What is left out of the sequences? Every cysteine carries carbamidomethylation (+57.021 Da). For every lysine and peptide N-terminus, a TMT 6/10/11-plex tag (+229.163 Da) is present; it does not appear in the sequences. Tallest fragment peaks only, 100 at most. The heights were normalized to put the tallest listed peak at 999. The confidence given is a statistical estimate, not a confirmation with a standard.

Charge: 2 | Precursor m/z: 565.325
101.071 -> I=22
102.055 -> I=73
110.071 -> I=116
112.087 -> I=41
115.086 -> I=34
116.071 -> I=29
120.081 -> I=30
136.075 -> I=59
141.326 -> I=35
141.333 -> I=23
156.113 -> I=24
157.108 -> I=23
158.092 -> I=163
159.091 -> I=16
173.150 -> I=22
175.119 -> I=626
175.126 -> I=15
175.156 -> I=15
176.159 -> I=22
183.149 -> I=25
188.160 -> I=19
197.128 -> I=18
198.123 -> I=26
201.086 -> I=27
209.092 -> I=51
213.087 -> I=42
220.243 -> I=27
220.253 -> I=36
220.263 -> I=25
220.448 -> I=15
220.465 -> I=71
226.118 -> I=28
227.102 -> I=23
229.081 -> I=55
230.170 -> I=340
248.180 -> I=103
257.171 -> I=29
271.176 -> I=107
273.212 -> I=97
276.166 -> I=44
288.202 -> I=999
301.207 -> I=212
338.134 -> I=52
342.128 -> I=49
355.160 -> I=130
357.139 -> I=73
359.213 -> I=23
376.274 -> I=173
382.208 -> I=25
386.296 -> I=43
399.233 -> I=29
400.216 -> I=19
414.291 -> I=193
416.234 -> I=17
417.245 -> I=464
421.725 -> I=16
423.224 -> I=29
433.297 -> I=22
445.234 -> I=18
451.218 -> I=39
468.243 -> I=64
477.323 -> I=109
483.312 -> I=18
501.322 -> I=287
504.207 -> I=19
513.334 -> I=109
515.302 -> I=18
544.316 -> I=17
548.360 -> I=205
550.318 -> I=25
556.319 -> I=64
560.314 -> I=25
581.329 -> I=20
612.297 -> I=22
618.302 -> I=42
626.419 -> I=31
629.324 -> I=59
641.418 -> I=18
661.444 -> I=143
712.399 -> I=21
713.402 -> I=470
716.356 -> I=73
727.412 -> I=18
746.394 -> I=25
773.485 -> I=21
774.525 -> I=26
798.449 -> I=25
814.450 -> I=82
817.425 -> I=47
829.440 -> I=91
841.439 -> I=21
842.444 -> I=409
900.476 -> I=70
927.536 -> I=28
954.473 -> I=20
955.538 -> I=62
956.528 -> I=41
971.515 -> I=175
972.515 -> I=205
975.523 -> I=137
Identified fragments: y(1) = 175.119 | y(2) = 288.202 | y(3) = 417.245 | y(5) = 629.324 | y(6) = 716.356 | y(7) = 829.440 | b(1) = 301.207 | b(2) = 414.291 | b(3) = 501.322 | b(5) = 713.402 | b(6) = 842.444 | y(1)-H2O = 157.108 | y(1)-NH3 = 158.092 | y(2)-NH3 = 271.176 | y(3)-H2O = 399.233 | y(3)-NH3 = 400.216 | y(5)-NH3 = 612.297 | b(3)-H2O = 483.312 | a(1) = 273.212 | a(2) = 386.296 | a(6) = 814.450 | precursor-H2O++ = 556.319 | PD internal = 213.087 | PDE internal = 342.128 | Imm-E = 102.055 | Imm-R-NH3 = 112.087 | whole tag = 230.170
Ranking: {"ALSPDELR": "firm, 99%"}
PTMs: only the fixed ones; Intensity explained: 59%; Bond coverage: 6 of 7; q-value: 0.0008

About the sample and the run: Sample: Oceanidesulfovibrio marinus. Sample conditions: run type: fraction series; strain: CS1; material: cells. Cleaved with trypsin. Mass spectrometer Q Exactive Plus, fragmentation HCD.